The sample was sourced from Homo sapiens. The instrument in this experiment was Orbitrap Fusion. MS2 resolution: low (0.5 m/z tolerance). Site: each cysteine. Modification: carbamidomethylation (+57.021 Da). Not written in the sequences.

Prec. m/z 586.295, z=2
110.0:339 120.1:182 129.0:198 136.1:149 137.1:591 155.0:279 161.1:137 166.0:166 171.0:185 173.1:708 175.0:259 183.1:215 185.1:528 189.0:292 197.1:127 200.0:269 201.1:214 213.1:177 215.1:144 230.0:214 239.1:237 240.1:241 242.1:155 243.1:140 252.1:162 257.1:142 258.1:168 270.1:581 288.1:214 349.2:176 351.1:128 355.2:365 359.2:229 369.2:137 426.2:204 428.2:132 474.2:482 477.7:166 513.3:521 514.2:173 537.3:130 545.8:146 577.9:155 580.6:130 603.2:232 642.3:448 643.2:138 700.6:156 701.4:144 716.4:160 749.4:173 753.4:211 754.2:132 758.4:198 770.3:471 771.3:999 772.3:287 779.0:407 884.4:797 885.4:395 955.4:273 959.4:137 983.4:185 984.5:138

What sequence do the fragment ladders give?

Precursor neutral mass is 1170.575 Da (m/z 586.295, charge state 2+).

y ions in order from the C-terminus, measured from water plus a proton (19.018):
y? 185.1: +166.1 = a gap, not read here
y? 369.2: +184.1 = possibly A + L/I, or P + S
y? 426.2: +57.0 = G
y? 513.3: +87.1 = S
y? 642.3: +129.0 = E
y? 771.3: +129.0 = E
y? 884.4: +113.1 = L/I
y? 983.4: +99.0 = V
Step from the last y ion to MH+: 188.2 = possibly G + M, or S + T

b ions in order from the N-terminus, measured from a proton (1.007):
b2 189.0: +188.0 = possibly G + M, or S + T
b3 288.1: +99.1 = V

These steps get as far as [gap 188.0]VLEESG[gap 184.1][gap 166.1], leaving the gaps open. Leu and Ile weigh the same, so both are written L.

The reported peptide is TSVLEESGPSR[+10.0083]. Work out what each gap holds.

The gap of 188.0 is TS, calculated 188.080.
The gap of 184.1 is PS, calculated 184.085.
The gap of 166.1 is R[+10.0083], calculated 166.109.
Whole peptide: calculated 1170.576 Da, measured 1170.575.

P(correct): 99%
Fragment ions:
- 161.1: a2
- 171.0: b2-H2O
- 185.1: y1
- 189.0: b2
- 257.1: y5²⁺
- 270.1: b3-H2O
- 288.1: b3
- 351.1: y3-H2O
- 369.2: y3
- 426.2: y4
- 513.3: y5
- 514.2: y5 M+1
- 642.3: y6
- 643.2: y6 M+1
- 771.3: y7
- 772.3: y7 M+1
- 884.4: y8
- 885.4: y8 M+1
- 959.4: a10
- 983.4: y9
- 984.5: y9 M+1